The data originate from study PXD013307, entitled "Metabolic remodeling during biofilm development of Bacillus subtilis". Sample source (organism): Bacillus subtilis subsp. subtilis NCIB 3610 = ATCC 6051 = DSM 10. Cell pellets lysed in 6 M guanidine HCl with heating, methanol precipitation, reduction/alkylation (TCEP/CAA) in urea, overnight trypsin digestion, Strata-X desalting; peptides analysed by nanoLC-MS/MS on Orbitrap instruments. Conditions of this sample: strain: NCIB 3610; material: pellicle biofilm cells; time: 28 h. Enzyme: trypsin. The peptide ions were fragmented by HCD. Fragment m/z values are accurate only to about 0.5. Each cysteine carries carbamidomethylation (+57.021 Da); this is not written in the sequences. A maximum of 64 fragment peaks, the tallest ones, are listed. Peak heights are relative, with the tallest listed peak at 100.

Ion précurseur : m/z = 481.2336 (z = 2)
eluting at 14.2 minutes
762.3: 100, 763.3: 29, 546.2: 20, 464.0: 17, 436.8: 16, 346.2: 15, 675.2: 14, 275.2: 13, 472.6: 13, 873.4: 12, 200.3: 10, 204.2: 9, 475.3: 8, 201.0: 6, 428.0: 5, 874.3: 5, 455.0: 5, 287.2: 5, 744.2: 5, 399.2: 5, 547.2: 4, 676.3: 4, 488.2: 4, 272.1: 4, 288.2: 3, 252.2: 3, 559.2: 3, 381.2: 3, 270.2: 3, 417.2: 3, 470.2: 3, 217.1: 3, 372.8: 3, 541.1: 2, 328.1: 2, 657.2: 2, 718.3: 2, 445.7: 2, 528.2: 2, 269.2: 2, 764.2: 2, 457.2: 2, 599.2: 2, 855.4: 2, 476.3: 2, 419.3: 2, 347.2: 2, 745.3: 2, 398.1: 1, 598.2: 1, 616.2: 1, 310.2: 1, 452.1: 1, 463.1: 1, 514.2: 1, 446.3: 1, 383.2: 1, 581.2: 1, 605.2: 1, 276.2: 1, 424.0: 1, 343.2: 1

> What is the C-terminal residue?
Lysine [K].

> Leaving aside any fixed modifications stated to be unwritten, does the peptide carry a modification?
None to report.

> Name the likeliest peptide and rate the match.
AQSEAEAAGK
Confidence: secure, 99%

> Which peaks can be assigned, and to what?
200.3 = b2, 204.2 = y2, 270.2 = b3-NH3, 275.2 = y3, 287.2 = b3, 346.2 = y4, 399.2 = b4-NH3, 436.8 = y9-H2O 2+, 445.7 = y9 2+, 470.2 = b5-NH3, 475.3 = y5, 476.3 = y5 isotope, 528.2 = y6-H2O, 546.2 = y6, 547.2 = y6 isotope, 657.2 = y7-H2O, 675.2 = y7, 676.3 = y7 isotope, 744.2 = y8-H2O, 762.3 = y8, 763.3 = y8 isotope, 873.4 = y9-NH3, 874.3 = y9-NH3 isotope

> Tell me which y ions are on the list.
y2, y3, y4, y5, y6, y7, y8 and y9.